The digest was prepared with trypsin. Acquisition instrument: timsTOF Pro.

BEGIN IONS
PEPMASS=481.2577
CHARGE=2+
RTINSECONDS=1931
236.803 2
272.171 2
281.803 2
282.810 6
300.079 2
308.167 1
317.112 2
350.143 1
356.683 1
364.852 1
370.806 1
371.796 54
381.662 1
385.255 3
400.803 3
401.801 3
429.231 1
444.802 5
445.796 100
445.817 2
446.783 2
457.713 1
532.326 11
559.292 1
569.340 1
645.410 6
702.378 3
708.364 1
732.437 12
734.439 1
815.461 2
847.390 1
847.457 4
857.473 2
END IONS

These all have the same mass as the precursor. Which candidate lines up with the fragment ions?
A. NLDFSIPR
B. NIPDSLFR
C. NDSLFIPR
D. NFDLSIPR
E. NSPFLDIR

Candidate C. Tally of matched b and y ions: 3 for A, 1 for B, 7 for C, 3 for D and 2 for E.

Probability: 99%
Marked peaks: y2 +PR (272.17), y3 +I (385.26), y4 +F (532.33), y5 +L (645.41), y6 +S (732.44), y7 +D (847.46), b3 +NDS (317.11), b3-NH3 (300.08)